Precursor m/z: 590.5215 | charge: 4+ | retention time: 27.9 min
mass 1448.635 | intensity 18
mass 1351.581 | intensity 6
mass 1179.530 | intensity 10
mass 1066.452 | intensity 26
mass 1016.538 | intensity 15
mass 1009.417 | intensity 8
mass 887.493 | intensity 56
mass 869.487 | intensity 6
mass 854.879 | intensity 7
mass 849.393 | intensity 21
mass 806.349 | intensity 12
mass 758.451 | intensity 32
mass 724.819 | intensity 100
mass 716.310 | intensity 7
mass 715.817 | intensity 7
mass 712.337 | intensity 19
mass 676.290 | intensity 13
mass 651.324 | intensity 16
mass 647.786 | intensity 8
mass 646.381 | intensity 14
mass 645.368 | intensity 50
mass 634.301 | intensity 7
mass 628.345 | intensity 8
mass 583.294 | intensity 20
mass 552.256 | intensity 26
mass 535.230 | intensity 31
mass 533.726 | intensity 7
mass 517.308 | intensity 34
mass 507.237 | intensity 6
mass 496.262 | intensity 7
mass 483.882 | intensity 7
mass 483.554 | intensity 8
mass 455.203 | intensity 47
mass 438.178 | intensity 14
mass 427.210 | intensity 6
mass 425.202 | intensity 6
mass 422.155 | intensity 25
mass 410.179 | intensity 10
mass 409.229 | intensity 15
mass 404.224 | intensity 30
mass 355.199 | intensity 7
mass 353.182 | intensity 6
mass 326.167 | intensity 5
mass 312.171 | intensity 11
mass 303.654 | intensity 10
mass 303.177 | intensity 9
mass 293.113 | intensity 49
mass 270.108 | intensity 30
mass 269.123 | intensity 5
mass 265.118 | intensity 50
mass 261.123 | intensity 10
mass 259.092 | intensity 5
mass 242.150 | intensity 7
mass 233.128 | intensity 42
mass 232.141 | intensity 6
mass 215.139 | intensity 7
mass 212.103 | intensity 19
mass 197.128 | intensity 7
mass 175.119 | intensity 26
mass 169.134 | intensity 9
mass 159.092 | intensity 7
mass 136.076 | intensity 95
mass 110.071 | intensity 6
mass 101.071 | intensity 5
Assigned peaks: imm(H) = 110.071 | imm(Y) = 136.076 | imm(W) = 159.092 | internal-PV-CO = 169.134 | y1+ = 175.119 | internal-PV = 197.128 | internal-PN = 212.103 | internal-PY-CO = 233.128 | internal-PY = 261.123 | internal-GPN = 269.123 | internal-PGD = 270.108 | y3+ = 409.229 | y7++ = 425.202 | a4+ = 427.210 | b4-NH3+ = 438.178 | b4+ = 455.203 | y13+++ = 483.554 | y4+ = 496.262 | y9++ = 533.726 | b5-NH3+ = 535.230 | b5+ = 552.256 | y5+ = 583.294 | b6-NH3+ = 634.301 | y11++ = 647.786 | b6+ = 651.324 | y12++ = 676.290 | y6+ = 712.337 | y13-H2O++ = 715.817 | y13-NH3++ = 716.310 | y13++ = 724.819 | y14++ = 806.349 | y7+ = 849.393 | y15++ = 854.879 | y8+ = 1009.417 | y9+ = 1066.452 | y10+ = 1179.530 | y12+ = 1351.581 | y13+ = 1448.635
Likeliest peptide: WGPNPVPYPGDLGC(cam)HESSPHR
Est. probability: 99%
Other contenders: none close
Molecular formula: C104H147N31O31S | Monoisotopic mass: 2358.0600 Da | Backbone bonds with an ion: 16 of 20 | Measured neutral mass: 2358.057 Da | Termini: one end was not made by the enzyme | Order taken from the database: W1-N4, P19-H20

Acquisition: The sample was digested using trypsin. These are HCD spectra acquired on Orbitrap Exploris 240.